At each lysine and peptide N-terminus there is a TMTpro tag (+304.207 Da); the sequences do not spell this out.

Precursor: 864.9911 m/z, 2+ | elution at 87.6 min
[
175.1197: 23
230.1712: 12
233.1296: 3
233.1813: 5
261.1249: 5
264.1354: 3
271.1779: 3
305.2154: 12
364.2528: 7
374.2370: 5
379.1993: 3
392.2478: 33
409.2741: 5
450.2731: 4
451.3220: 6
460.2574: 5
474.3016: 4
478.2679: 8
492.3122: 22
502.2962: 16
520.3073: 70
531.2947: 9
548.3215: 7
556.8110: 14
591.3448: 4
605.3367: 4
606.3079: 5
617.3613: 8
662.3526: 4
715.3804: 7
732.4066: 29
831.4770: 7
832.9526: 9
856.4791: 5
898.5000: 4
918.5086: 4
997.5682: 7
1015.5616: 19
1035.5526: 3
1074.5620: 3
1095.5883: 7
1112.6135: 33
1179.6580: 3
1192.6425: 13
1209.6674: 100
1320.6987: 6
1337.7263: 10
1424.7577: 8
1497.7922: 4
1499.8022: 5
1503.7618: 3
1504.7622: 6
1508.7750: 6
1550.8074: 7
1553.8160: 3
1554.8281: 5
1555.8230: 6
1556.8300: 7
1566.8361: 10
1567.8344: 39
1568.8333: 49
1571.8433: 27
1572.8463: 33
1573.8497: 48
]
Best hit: SQPPPSVPSPYIR, 0.99
Precursor mass error: +8.4 ppm
Protein: Protein TANC1 (Tanc1, Q0VGY8)
Taxon: Mus musculus
Residues whose order the peaks leave open: P8-S9, P10-I12
Peak annotations: 175.1197 = y1 | 548.3215 = y4 | 732.4066 = y6 | 831.4770 = y7 | 918.5086 = y8 | 1015.5616 = y9 | 1112.6135 = y10 | 556.8110 = y10^2+ | 1209.6674 = y11 | 605.3367 = y11^2+ | 1337.7263 = y12 | 392.2478 = b1 | 520.3073 = b2 | 617.3613 = b3 | 898.5000 = b6 | 997.5682 = b7 | 271.1779 = y2-17 | 531.2947 = y4-17 | 715.3804 = y6-17 | 1095.5883 = y10-17 | 1192.6425 = y11-17 | 1320.6987 = y12-17 | 502.2962 = b2-18 | 364.2528 = a1 | 492.3122 = a2 | 856.4791 = precursor-17^2+ | 233.1296 = int. PY-28 | 261.1249 = int. PY | 379.1993 = int. PPPS | 478.2679 = int. PPPSV | 305.2154 = intact tag

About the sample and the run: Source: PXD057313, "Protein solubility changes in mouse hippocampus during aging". This one is from Mus musculus. Conditions of this sample: run type: fraction series; material: hippocampus; fraction: 40. Protein digestion was performed with trypsin. Instrument: Orbitrap Exploris 480, HCD.